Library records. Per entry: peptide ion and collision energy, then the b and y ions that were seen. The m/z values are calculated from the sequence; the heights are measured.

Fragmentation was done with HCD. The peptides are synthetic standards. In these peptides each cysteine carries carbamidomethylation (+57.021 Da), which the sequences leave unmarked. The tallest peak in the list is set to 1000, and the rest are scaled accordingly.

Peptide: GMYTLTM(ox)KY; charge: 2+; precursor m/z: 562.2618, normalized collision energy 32
Mz 182.081 Int 270 (y1)
Mz 189.069 Int 380 (b2)
Mz 310.176 Int 640 (y2)
Mz 352.133 Int 210 (b3)
Mz 453.180 Int 160 (b4)
Mz 457.212 Int 380 (y3)
Mz 468.231 Int 90 (y7(2+))
Mz 558.259 Int 840 (y4)
Mz 566.264 Int 20 (b5)
Mz 671.343 Int 730 (y5)
Mz 772.391 Int 1000 (y6)
Mz 935.454 Int 680 (y7)

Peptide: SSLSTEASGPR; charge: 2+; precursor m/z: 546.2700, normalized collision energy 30
Mz 175.071 Int 90 (b2)
Mz 175.119 Int 20 (y1)
Mz 272.172 Int 20 (y2)
Mz 288.155 Int 50 (b3)
Mz 329.193 Int 60 (y3)
Mz 359.180 Int 20 (y7(2+))
Mz 375.187 Int 50 (b4)
Mz 416.225 Int 80 (y4)
Mz 459.238 Int 20 (y9(2+))
Mz 487.262 Int 180 (y5)
Mz 616.305 Int 180 (y6)
Mz 717.353 Int 360 (y7)
Mz 804.385 Int 1000 (y8)
Mz 917.469 Int 120 (y9)

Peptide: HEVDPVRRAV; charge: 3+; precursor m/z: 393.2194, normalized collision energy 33
Mz 267.109 Int 220 (b2)
Mz 300.701 Int 30 (y5(2+))
Mz 345.224 Int 20 (y3)
Mz 349.227 Int 1000 (y6(2+))
Mz 366.177 Int 50 (b3)
Mz 406.741 Int 50 (y7(2+))
Mz 456.275 Int 60 (y8(2+))
Mz 481.204 Int 250 (b4)
Mz 520.796 Int 160 (y9(2+))

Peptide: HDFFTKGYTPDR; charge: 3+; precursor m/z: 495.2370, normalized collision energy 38
Mz 175.119 Int 520 (y1)
Mz 194.103 Int 30 (y3(2+))
Mz 253.093 Int 710 (b2)
Mz 290.146 Int 30 (y2)
Mz 387.199 Int 450 (y3)
Mz 400.162 Int 360 (b3)
Mz 417.201 Int 50 (b7(2+))
Mz 418.717 Int 50 (y7(2+))
Mz 469.241 Int 10 (y8(2+))
Mz 488.246 Int 270 (y4)
Mz 542.775 Int 10 (y9(2+))
Mz 547.230 Int 170 (b4)
Mz 648.278 Int 40 (b5)
Mz 651.310 Int 200 (y5)
Mz 708.331 Int 1000 (y6)
Mz 776.373 Int 10 (b6)
Mz 836.426 Int 130 (y7)
Mz 937.474 Int 90 (y8)
Mz 1084.542 Int 20 (y9)

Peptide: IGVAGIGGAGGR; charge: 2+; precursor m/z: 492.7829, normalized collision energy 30
Mz 171.113 Int 270 (b2)
Mz 175.119 Int 30 (y1)
Mz 270.181 Int 340 (b3)
Mz 289.162 Int 40 (y3)
Mz 294.167 Int 10 (y7(2+))
Mz 341.218 Int 100 (b4)
Mz 358.196 Int 40 (y9(2+))
Mz 360.199 Int 30 (y4)
Mz 398.240 Int 150 (b5)
Mz 407.730 Int 30 (y10(2+))
Mz 417.220 Int 160 (y5)
Mz 474.242 Int 1000 (y6)
Mz 511.324 Int 30 (b6)
Mz 587.326 Int 200 (y7)
Mz 644.347 Int 790 (y8)
Mz 715.385 Int 730 (y9)
Mz 814.453 Int 60 (y10)
Mz 871.474 Int 230 (y11)

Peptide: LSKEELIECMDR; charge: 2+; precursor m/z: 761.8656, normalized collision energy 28
Mz 175.119 Int 203 (y1)
Mz 201.123 Int 43 (b2)
Mz 290.146 Int 43 (y2)
Mz 329.218 Int 130 (b3)
Mz 421.186 Int 72 (y3)
Mz 458.261 Int 290 (b4)
Mz 581.217 Int 275 (y4)
Mz 587.304 Int 261 (b5)
Mz 661.808 Int 1000 (y10(2+))
Mz 700.388 Int 319 (b6)
Mz 705.324 Int 551 (y11(2+))
Mz 710.260 Int 638 (y5)
Mz 813.472 Int 188 (b7)
Mz 823.344 Int 652 (y6)
Mz 936.428 Int 522 (y7)
Mz 942.514 Int 58 (b8)
Mz 1065.470 Int 667 (y8)
Mz 1194.513 Int 870 (y9)
Mz 1348.612 Int 58 (b11)

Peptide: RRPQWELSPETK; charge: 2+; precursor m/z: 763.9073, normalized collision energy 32
Mz 147.113 Int 286 (y1)
Mz 248.160 Int 571 (y2)
Mz 313.210 Int 286 (b2)
Mz 474.256 Int 571 (y4)
Mz 527.283 Int 143 (b8(2+))
Mz 561.288 Int 286 (y5)
Mz 640.331 Int 1000 (b10(2+))
Mz 674.372 Int 143 (y6)
Mz 690.855 Int 286 (b11(2+))

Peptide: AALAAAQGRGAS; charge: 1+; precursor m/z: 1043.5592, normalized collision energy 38
Mz 143.081 Int 190 (b2)
Mz 234.108 Int 20 (y3)
Mz 256.166 Int 1000 (b3)
Mz 327.203 Int 900 (b4)
Mz 390.210 Int 80 (y4)
Mz 398.240 Int 720 (b5)
Mz 447.231 Int 170 (y5)
Mz 469.277 Int 290 (b6)
Mz 575.290 Int 60 (y6)
Mz 597.336 Int 70 (b7)
Mz 646.327 Int 90 (y7)
Mz 654.357 Int 30 (b8)
Mz 717.364 Int 70 (y8)
Mz 788.401 Int 50 (y9)
Mz 810.458 Int 200 (b9)
Mz 867.480 Int 50 (b10)
Mz 901.485 Int 20 (y10)
Mz 938.517 Int 90 (b11)
Mz 972.522 Int 20 (y11)

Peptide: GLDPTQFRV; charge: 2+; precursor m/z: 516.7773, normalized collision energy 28
Mz 171.113 Int 350 (b2)
Mz 274.187 Int 40 (y2)
Mz 286.140 Int 220 (b3)
Mz 325.685 Int 30 (y5(2+))
Mz 374.211 Int 800 (y6(2+))
Mz 421.256 Int 130 (y3)
Mz 431.725 Int 210 (y7(2+))
Mz 458.238 Int 10 (b8(2+))
Mz 549.314 Int 150 (y4)
Mz 650.362 Int 200 (y5)
Mz 747.415 Int 1000 (y6)
Mz 862.442 Int 370 (y7)